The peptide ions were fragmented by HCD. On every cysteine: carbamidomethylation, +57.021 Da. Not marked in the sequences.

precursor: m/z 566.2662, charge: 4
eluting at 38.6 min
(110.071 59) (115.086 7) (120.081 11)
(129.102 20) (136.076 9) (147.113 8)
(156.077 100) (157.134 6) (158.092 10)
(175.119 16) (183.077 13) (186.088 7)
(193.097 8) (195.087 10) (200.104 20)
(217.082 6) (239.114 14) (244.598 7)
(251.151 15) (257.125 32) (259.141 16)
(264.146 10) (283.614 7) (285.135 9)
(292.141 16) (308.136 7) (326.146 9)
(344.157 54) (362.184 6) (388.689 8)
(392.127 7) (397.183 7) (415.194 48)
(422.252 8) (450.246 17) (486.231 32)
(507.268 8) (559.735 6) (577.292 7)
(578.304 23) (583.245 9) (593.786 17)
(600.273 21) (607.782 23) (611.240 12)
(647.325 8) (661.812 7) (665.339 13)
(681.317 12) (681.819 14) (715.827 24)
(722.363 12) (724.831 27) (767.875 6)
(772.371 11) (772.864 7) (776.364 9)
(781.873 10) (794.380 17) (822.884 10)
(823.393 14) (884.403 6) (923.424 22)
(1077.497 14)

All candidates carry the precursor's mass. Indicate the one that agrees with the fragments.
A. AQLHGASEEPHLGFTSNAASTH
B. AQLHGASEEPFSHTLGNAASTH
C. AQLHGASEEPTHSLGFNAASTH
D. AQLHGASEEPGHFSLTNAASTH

Candidate D.

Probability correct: 90%
Fragment matches:
110.07	H immonium
120.08	F immonium
156.08	y1
158.09	int. NA-28
183.08	b2-17
186.09	int. NA
195.09	int. HG
200.10	b2
217.08	int. SE
239.11	y2-18
251.15	int. LH
257.13	y2
285.14	int. HF
292.14	int. PGH
326.15	y3-18
344.16	y3
388.69	b8-18^2
397.18	y4-18
415.19	y4
422.25	a4
450.25	b4
486.23	y5
507.27	b5
578.30	b6
583.25	y6-17
600.27	y6
607.78	b12^2
647.33	b7-18
661.81	y13-17^2
665.34	b7
681.32	b13^2
681.82	b13^2 M+1
715.83	b14-18^2
724.83	b14^2
772.37	b15-18^2
772.86	b15-17^2
776.36	b8-18
794.38	b8
884.40	y9-17
923.42	b9
1077.50	b11